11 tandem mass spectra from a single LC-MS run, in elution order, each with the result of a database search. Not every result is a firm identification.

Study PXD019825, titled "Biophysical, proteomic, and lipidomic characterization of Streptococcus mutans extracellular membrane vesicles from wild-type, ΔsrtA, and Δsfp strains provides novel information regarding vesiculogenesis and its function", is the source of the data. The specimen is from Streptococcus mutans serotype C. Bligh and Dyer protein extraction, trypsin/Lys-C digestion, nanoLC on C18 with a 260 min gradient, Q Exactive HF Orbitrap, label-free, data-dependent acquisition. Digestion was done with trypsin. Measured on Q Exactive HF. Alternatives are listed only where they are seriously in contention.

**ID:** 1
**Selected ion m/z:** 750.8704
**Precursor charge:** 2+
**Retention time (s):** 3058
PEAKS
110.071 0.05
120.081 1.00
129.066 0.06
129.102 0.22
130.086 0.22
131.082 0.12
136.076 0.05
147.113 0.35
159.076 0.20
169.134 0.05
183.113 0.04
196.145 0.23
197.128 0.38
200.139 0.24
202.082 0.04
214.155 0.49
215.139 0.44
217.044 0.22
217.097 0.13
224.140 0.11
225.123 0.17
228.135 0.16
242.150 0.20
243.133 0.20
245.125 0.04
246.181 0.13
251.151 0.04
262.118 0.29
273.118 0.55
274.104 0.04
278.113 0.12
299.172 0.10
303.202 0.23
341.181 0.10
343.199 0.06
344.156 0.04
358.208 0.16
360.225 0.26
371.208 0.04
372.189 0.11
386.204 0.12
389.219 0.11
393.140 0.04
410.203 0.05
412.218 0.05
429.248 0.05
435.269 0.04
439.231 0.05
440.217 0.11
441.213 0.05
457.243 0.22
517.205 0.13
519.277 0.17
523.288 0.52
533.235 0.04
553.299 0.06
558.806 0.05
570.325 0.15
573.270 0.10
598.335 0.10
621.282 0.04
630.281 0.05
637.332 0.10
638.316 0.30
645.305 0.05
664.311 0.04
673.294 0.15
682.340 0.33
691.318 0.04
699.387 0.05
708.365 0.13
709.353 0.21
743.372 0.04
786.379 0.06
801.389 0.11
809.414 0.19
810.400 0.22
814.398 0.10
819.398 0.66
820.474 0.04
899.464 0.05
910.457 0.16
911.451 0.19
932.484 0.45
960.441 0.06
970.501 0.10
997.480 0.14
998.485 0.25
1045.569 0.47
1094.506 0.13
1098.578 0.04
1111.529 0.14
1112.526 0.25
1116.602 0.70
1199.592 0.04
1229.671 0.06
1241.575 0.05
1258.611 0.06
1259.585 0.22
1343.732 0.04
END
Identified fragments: 147.113 -> y1 | 246.181 -> y2 | 360.225 -> y3 | 523.288 -> y4 | 638.316 -> y5 | 709.353 -> y6 | 810.400 -> y7 | 911.451 -> y8 | 998.485 -> y9 | 1112.526 -> y10 | 1259.585 -> y11 | 242.150 -> b2 | 389.219 -> b3 | 129.102 -> y1-H2O | 130.086 -> y1-NH3 | 343.199 -> y3-NH3 | 1094.506 -> y10-H2O | 1241.575 -> y11-H2O | 224.140 -> b2-H2O | 225.123 -> b2-NH3 | 371.208 -> b3-H2O | 372.189 -> b3-NH3 | 573.270 -> b5-NH3 | 960.441 -> b9-H2O | 214.155 -> a2 | 393.140 -> int N[Deamidated]YN | 120.081 -> immonium F | 136.076 -> immonium Y
Best hit: QLFNSTTAN[Deamidated]YNVK (fairly confident) / QLFN[Deamidated]STTANYNVK (doubtful)
Mods: deamidation on N9
Calculated mass: 1499.7256 Da
Protein: LemA family protein (lemA, Q93D94)
Measured neutral mass: 1499.726 Da
Residues the ladder does not order: Q1-L2

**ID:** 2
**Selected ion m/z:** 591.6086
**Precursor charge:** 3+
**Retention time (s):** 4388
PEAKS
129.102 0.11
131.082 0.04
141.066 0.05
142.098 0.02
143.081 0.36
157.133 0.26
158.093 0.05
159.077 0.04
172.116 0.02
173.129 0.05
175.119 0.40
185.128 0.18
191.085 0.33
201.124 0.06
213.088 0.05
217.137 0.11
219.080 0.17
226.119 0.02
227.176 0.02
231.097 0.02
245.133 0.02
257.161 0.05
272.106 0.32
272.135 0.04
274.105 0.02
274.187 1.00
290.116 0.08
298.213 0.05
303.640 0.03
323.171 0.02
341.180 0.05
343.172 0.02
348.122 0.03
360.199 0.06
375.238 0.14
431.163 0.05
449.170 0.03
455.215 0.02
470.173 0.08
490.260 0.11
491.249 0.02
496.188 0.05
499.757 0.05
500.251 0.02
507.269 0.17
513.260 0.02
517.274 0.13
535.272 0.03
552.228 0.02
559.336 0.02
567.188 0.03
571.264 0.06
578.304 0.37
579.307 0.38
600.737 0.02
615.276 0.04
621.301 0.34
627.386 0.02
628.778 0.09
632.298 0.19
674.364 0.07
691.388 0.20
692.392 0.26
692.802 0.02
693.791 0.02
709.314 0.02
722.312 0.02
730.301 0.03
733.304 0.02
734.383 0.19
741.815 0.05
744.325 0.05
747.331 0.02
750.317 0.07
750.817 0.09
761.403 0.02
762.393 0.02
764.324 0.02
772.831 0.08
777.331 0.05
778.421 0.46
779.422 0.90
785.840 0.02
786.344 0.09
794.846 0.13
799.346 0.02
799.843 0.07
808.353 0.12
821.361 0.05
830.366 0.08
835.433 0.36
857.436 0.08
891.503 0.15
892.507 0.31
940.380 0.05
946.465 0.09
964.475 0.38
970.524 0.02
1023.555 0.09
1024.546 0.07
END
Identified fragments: -
Best hit: not identified
Measured neutral mass: 1771.804 Da

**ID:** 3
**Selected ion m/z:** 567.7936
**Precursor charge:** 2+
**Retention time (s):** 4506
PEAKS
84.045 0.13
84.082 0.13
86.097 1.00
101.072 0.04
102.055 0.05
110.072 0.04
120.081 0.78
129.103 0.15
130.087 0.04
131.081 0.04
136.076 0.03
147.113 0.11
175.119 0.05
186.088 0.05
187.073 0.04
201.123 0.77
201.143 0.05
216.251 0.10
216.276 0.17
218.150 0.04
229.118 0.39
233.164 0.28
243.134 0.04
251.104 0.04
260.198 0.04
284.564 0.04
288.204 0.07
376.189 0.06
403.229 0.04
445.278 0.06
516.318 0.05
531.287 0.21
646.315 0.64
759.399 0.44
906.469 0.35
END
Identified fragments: 175.119 -> y1 | 288.204 -> y2 | 531.287 -> y4 | 646.315 -> y5 | 759.399 -> y6 | 906.469 -> y7 | 229.118 -> b2 | 376.189 -> b3 | 201.123 -> a2 | 243.134 -> int EI | 84.045 -> immonium E-H2O | 86.097 -> immonium L/I | 102.055 -> immonium E | 120.081 -> immonium F
Best hit: DLFIN[Deamidated]NEIR (confident)
Mods: deamidation on N5
Calculated mass: 1133.5717 Da
Protein: Translation initiation factor IF-3 (infC, Q8DV22)
Measured neutral mass: 1133.573 Da
Residues the ladder does not order: D1-L2, N6-E7

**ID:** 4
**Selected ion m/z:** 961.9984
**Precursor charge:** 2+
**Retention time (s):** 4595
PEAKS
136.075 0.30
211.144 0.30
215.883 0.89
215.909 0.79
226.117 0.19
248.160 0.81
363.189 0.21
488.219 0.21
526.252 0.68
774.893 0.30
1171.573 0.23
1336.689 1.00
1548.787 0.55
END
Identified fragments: 248.160 -> y2 | 363.189 -> y3 | 526.252 -> y4 | 1548.787 -> y13 | 774.893 -> y13 2+ | 211.144 -> b2 | 226.117 -> int PQ | 136.075 -> immonium Y
Best hit: IPYPQNETQVLIYDTK selected as M+1 (fairly confident)
Mods: none
Calculated mass: 1920.9833 Da
Protein: ATP-dependent helicase/nuclease subunit A (addA, Q8DT76)
Measured neutral mass: 1921.982 Da (M+1 peak)
Residues the ladder does not order: I1-P2, P4-I12, T15-K16

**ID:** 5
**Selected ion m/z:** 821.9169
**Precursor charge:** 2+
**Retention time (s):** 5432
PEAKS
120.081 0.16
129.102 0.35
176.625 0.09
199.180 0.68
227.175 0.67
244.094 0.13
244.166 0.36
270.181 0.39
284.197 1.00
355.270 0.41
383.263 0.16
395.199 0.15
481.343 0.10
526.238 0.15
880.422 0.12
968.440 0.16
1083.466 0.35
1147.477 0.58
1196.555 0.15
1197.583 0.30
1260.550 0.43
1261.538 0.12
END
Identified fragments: 395.199 -> y3 | 526.238 -> y4 | 1147.477 -> y10 | 1260.550 -> y11 | 227.175 -> b2 | 284.197 -> b3 | 383.263 -> b4 | 129.102 -> y1-H2O | 1196.555 -> y11-CH4SO | 199.180 -> a2 | 355.270 -> a4 | 270.181 -> int LGV | 120.081 -> immonium F
Best hit: ILGVLN[Deamidated]GTSNFMM[Oxidation]TK (leaning) / ILGVLNGTSN[Deamidated]FMM[Oxidation]TK (doubtful)
Measured neutral mass: 1641.819 Da

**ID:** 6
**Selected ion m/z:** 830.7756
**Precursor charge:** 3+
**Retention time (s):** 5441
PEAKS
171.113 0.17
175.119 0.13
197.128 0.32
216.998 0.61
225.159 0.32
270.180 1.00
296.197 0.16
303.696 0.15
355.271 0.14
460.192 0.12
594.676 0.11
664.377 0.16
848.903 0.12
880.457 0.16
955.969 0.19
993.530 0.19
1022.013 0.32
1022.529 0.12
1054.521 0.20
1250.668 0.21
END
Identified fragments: 175.119 -> y1 | 664.377 -> y5 | 880.457 -> y7 | 993.530 -> y8 | 1250.668 -> y11 | 848.903 -> y15 2+ | 955.969 -> y17 2+ | 171.113 -> b2 | 270.180 -> b3 | 197.128 -> int PV | 296.197 -> int PVV
Best hit: IGVLPVVDGNQM[Oxidation]SGIITDKDVFR selected as M+1 (fairly confident)
Mods: oxidation on M12
Calculated mass: 2488.2996 Da
Protein: CBS domain-containing protein (IGS65_000445, A0AAX1K3D0)
Measured neutral mass: 2489.305 Da (M+1 peak)
Residues the ladder does not order: I1-G2, L4-V6, V7-D8, G9-M12, S13-I15, T17-D18, K19-F22

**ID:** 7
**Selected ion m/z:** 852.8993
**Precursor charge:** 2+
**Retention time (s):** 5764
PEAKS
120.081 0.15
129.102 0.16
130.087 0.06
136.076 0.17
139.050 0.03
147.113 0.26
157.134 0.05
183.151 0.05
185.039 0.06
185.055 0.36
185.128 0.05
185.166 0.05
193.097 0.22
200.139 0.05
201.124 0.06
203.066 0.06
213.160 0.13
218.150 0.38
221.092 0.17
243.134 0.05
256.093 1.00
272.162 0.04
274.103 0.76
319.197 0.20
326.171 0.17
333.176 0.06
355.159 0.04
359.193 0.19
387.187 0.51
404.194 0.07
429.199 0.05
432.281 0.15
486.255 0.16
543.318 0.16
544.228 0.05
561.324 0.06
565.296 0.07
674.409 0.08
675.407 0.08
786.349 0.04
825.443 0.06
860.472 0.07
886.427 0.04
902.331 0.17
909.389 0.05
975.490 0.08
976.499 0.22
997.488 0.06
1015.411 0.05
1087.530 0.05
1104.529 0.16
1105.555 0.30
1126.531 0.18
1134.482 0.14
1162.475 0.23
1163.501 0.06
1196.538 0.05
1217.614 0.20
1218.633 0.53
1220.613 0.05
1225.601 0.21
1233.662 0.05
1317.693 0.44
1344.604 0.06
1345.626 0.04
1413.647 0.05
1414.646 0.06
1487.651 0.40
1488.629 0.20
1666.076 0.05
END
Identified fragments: 147.113 -> y1 | 218.150 -> y2 | 333.176 -> y3 | 543.318 -> y5 | 997.488 -> y9 | 1126.531 -> y10 | 1225.601 -> y11 | 1413.647 -> y13 | 221.092 -> b2 | 902.331 -> b9 | 1015.411 -> b10 | 1162.475 -> b11 | 1487.651 -> b14 | 129.102 -> y1-H2O | 130.087 -> y1-NH3 | 200.139 -> y2-H2O | 201.124 -> y2-NH3 | 193.097 -> a2 | 1134.482 -> a11 | 326.171 -> int PLD | 120.081 -> immonium F | 136.076 -> immonium Y | 1414.646 -> y13 isotope
Best hit: GYAGMVEGDIFPLDAK + a sodium ion in place of a proton (+21.982 Da) (site open) (fairly confident)
Protein: ATP-dependent 6-phosphofructokinase (pfkA, Q8DTX6)
Measured neutral mass: 1703.784 Da

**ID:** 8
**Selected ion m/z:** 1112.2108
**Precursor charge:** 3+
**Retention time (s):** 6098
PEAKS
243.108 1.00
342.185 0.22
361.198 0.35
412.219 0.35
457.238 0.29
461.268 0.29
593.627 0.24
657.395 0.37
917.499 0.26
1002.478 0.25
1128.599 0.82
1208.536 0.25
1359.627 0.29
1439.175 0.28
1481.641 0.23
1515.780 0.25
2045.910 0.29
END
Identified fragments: 461.268 -> y4 | 657.395 -> y6 | 917.499 -> y8 | 1128.599 -> y10 | 1515.780 -> y13 | 1439.175 -> y26 2+ | 243.108 -> b3 | 457.238 -> b5 | 342.185 -> int PIM
Best hit: GGQLTPIMFTGSVDGEIDYSHPNPYPVSLNK selected as M+1 (tentative)
Measured neutral mass: 3333.611 Da (M+1 peak)

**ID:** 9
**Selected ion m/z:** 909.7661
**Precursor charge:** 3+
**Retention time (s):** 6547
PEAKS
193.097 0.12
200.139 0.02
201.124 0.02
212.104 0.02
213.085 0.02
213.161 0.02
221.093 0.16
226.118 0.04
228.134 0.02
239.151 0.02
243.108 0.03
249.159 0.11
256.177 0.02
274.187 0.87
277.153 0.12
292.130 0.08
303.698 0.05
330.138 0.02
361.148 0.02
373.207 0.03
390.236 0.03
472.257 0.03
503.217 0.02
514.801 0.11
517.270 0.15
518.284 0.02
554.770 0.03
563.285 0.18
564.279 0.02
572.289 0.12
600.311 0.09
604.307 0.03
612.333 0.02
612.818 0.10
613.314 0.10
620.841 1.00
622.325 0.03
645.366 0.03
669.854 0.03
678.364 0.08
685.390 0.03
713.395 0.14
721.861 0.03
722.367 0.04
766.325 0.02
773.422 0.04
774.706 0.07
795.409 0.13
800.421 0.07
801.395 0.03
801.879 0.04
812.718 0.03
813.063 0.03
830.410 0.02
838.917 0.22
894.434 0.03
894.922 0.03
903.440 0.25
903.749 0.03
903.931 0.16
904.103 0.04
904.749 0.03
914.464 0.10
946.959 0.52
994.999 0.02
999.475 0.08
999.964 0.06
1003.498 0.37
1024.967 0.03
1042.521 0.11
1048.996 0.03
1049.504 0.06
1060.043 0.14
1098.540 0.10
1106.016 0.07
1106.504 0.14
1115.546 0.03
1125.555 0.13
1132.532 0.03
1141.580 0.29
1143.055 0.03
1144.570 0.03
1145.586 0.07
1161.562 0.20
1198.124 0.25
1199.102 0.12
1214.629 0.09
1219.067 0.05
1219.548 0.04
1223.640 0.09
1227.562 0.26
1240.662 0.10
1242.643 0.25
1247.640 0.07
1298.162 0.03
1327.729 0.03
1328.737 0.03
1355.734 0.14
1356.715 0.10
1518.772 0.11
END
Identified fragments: -
Best hit: unknown
Measured neutral mass: 2726.276 Da

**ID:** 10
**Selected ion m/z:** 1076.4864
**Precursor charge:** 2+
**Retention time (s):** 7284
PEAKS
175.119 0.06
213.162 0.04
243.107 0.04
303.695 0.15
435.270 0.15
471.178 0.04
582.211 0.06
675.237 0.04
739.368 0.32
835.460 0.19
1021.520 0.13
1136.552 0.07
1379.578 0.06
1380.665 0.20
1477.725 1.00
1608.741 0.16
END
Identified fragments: 175.119 -> y1 | 435.270 -> y3 | 835.460 -> y7 | 1021.520 -> y9 | 1136.552 -> y10 | 1380.665 -> y12 | 1477.725 -> y13 | 739.368 -> y13 2+ | 1608.741 -> y14 | 675.237 -> b7 | 243.107 -> int GGQ
Best hit: GEDGGQMPPFDADALTDFIR (fairly confident)
Mods: none
Calculated mass: 2150.9579 Da
Protein: Phosphoglucomutase (IGS65_002860, A0AAX1K4R5)
Measured neutral mass: 2150.958 Da
Residues the ladder does not order: G1-Q6, P9-F10, A12-D13, A14-D17, F18-I19

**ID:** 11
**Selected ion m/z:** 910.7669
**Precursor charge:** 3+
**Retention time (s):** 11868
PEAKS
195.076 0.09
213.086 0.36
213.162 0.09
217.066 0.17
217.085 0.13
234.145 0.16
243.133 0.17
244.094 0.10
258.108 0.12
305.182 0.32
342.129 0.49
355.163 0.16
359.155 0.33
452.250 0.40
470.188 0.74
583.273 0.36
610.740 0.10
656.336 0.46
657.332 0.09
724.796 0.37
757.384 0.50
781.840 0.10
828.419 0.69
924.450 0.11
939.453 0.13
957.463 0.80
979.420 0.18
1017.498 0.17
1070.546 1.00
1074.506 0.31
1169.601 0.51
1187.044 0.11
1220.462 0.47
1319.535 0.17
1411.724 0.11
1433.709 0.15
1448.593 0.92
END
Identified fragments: 234.145 -> y2 | 305.182 -> y3 | 452.250 -> y4 | 656.336 -> y6 | 757.384 -> y7 | 828.419 -> y8 | 957.463 -> y9 | 1070.546 -> y10 | 1169.601 -> y11 | 1411.724 -> y13 | 1074.506 -> y20 2+ | 213.086 -> b2 | 342.129 -> b3 | 470.188 -> b4 | 583.273 -> b5 | 1220.462 -> b11 | 1319.535 -> b12 | 1448.593 -> b13 | 939.453 -> y9-H2O | 195.076 -> b2-H2O | 243.133 -> int EI | 244.094 -> int ADG | 258.108 -> int EQ | 359.155 -> int EATG
Best hit: DPEQIDWAADGVEIVLEATGFFASK with a sodium ion in place of a proton (+21.982 Da); the site is not settled (fairly confident)
Protein: Glyceraldehyde-3-phosphate dehydrogenase (gapC, Q8DVV3)
Measured neutral mass: 2729.279 Da